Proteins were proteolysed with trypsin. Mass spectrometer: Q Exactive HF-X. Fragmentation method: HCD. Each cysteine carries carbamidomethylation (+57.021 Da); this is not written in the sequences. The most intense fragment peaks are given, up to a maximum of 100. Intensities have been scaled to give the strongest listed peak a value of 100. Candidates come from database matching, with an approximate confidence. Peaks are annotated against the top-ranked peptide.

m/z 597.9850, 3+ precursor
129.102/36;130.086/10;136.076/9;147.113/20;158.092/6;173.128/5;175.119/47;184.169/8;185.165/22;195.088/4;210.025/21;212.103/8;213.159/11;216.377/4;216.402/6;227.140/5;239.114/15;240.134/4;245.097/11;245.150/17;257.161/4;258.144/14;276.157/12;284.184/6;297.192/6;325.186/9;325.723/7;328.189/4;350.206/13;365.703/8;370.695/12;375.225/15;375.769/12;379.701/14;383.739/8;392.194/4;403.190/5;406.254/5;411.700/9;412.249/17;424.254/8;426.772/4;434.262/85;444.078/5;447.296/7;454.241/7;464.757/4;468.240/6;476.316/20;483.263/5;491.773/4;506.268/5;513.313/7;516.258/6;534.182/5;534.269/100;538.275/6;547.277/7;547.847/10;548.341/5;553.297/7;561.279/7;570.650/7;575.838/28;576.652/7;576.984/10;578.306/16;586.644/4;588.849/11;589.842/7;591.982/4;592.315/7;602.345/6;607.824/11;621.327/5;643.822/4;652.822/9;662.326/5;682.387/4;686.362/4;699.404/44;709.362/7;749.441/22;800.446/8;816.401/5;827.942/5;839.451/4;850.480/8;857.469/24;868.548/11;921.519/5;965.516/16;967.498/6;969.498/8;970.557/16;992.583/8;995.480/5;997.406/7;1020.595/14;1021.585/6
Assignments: 129.102 = y_1-H2O, 130.086 = y_1-NH3, 147.113 = y_1, 212.103 = int PGG, 239.114 = b_2, 258.144 = y_2-H2O, 276.157 = y_2, 325.186 = int PGGI, 350.206 = y_7++, 375.225 = y_3, 403.190 = b_7-NH3++, 411.700 = b_7++, 424.254 = int PGGIV, 468.240 = b_8++, 538.275 = b_10-H2O++, 547.277 = b_10++, 553.297 = int PGGIVE, 561.279 = b_5-NH3, 576.652 = parent-CH4SO+++, 576.984 = parent-CH4SO+++ iso1, 578.306 = b_5, 591.982 = parent-H2O+++, 592.315 = parent-NH3+++, 602.345 = y_6, 607.824 = y_12++, 643.822 = b_13-H2O++, 652.822 = b_13++, 682.387 = y_7-NH3, 699.404 = y_7, 709.362 = b_14++, 800.446 = y_8, 827.942 = y_16++, 839.451 = y_9-H2O, 857.469 = y_9, 970.557 = y_10
Likeliest peptide: HTKPNPM(+15.99)LGTPGGIVEK
Match confidence: 99%
Other possibilities: -
Elemental formula: C78H130N22O24S
Calculated monoisotopic mass: 1790.9349 Da
Mass error: -1.0 ppm
Matched intensity: 34%
Bonds covered: 12 of 16